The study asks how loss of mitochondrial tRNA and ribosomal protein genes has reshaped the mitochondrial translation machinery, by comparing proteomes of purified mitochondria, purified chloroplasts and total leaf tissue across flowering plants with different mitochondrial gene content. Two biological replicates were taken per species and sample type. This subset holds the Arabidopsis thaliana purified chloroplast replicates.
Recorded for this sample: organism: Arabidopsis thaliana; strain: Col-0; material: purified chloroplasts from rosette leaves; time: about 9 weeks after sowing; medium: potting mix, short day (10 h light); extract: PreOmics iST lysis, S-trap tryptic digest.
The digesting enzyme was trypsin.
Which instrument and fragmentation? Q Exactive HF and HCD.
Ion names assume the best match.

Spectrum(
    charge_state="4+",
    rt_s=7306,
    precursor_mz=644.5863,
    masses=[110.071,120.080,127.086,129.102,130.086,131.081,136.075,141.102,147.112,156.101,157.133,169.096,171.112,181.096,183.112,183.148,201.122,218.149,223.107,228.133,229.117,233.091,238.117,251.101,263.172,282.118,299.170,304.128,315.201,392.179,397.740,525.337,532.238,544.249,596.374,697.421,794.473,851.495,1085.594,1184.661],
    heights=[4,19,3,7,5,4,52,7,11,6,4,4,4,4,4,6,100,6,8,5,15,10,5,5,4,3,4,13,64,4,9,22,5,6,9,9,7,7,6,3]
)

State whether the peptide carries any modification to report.
Modifications to report: none.

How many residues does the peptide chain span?
25 residues long.

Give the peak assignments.
- y1 +K, 147.11
- y2 +A, 218.15
- y3 +P, 315.20
- y5 +PI, 525.34
- y5++, 263.17
- y6 +A, 596.37
- y7 +T, 697.42
- y8 +P, 794.47
- y8++, 397.74
- y9 +G, 851.50
- y11 +SF, 1085.59
- y12 +V, 1184.66
- b2 +DI, 229.12
- b3 +Y, 392.18
- y1-H2O, 129.10
- y1-NH3, 130.09
- b5-H2O, 532.24
- a2, 201.12
- int AP-CO, 141.10
- int AP, 169.10
- int AV, 171.11
- int YS-CO, 223.11
- int LN, 228.13
- int YS-H2O, 233.09
- int YS, 251.10
- int SGH, 282.12
- int ALN, 299.17
- immonium H, 110.07
- immonium F, 120.08
- immonium Y, 136.08

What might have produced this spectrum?
DIYSALNAVSGHYVSFGPTAPIPAK
Match probability: 99%
Other candidates: none

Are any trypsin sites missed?
None.